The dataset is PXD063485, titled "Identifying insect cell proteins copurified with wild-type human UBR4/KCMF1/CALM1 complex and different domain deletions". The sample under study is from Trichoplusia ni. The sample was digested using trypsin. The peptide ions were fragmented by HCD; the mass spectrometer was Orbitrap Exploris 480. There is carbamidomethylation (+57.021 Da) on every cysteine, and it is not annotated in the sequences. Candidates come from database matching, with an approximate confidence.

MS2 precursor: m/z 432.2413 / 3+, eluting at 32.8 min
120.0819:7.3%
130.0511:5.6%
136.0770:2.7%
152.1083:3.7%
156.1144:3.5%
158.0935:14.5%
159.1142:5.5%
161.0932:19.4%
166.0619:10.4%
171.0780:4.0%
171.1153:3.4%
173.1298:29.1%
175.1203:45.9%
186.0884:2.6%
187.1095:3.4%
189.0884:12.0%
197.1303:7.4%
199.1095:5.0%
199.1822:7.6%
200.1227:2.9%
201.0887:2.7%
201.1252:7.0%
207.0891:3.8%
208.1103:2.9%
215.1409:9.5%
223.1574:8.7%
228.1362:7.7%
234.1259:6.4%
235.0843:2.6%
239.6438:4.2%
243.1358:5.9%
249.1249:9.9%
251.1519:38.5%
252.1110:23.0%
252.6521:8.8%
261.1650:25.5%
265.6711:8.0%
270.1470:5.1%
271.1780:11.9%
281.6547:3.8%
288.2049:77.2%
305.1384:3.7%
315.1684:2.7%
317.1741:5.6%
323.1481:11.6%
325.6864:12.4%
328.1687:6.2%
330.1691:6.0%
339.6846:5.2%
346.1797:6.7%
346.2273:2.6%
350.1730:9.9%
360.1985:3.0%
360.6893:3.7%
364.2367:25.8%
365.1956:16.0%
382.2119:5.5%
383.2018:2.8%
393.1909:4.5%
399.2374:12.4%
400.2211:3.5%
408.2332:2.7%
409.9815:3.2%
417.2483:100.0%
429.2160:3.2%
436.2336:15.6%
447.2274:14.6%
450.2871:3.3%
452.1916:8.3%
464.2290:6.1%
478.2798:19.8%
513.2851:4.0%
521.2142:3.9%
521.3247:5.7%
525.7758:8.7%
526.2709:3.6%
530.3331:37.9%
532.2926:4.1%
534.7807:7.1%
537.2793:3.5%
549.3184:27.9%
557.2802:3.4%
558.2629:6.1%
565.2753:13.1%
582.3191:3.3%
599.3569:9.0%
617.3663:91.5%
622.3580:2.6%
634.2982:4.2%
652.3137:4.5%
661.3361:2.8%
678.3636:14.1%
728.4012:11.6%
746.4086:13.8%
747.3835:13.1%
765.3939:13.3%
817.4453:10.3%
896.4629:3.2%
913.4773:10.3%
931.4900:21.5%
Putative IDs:
- ILHNAESLELR (prob. 99%)
Theoretical neutral mass: 1293.7041 Da
Error: -1.6 ppm
Cleavages seen: 9 of 10
Organism: Trichoplusia ni
Measured neutral mass: 1293.702 Da
Order not fixed by the main ion series: none
Peak labels: 175.1203 = y1; 288.2049 = y2; 417.2483 = y3; 530.3331 = y4; 265.6711 = y4^2; 617.3663 = y5; 746.4086 = y6; 817.4453 = y7; 931.4900 = y8; 534.7807 = y9^2; 364.2367 = b3; 478.2798 = b4; 239.6438 = b4^2; 549.3184 = b5; 678.3636 = b6; 339.6846 = b6^2; 765.3939 = b7; 383.2018 = b7^2; 158.0935 = y1-17; 271.1780 = y2-17; 399.2374 = y3-18; 400.2211 = y3-17; 200.1227 = y3-18^2; 599.3569 = y5-18; 728.4012 = y6-18; 365.1956 = y6-17^2; 913.4773 = y8-18; 525.7758 = y9-18^2; 526.2709 = y9-17^2; 582.3191 = y10-18^2; 346.2273 = b3-18; 532.2926 = b5-17; 661.3361 = b6-17; 747.3835 = b7-18; 199.1822 = a2; 450.2871 = a4; 521.3247 = a5; 173.1298 = int SL-28; 186.0884 = int NA; 201.0887 = int AE; 201.1252 = int SL; 215.1409 = int LE-28; 223.1574 = int LH-28; 243.1358 = int LE; 251.1519 = int LH; 252.1110 = int HN; 323.1481 = int HNA; 330.1691 = int ESL; 436.2336 = int LHNA; 452.1916 = int HNAE